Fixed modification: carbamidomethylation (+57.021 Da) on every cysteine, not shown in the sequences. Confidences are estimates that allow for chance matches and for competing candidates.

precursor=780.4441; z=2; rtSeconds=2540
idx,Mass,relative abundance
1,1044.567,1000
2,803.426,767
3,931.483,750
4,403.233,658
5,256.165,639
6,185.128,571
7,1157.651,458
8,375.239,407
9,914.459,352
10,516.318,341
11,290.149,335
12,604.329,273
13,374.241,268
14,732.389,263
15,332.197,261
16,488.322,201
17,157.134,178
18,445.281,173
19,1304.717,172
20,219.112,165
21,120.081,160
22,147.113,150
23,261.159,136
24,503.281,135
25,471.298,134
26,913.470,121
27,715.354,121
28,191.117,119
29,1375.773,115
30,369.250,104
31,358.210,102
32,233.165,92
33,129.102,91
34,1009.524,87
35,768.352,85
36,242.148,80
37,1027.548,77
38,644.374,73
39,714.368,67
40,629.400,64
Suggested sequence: IAAFLLQAQTENIK [99%]
Precursor mass error: +1.1 ppm; Share of listed intensity explained: 93%; Backbone bonds with an ion: 11 of 13; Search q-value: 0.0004
Peak annotations:
120.08  immonium F
129.10  y1-H2O
147.11  y1
157.13  a2
185.13  b2
191.12  int AF-CO
219.11  int AF
233.17  int FL-CO
242.15  int LQ
256.17  b3
261.16  int FL
290.15  int AAF
332.20  int AFL
374.24  y3
375.24  a4
403.23  b4
445.28  int AFLL
488.32  a5
503.28  y4
516.32  b5
604.33  y5
629.40  b6
715.35  y6-NH3
732.39  y6
803.43  y7
913.47  y8-H2O
914.46  y8-NH3
931.48  y8
1027.55  y9-NH3
1044.57  y9
1157.65  y10
1304.72  y11

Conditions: Sample conditions: run type: standard; material: synthetic tryptic peptide pool. Instrument: Orbitrap Fusion ETD, HCD. Origin: chemical peptide synthesis.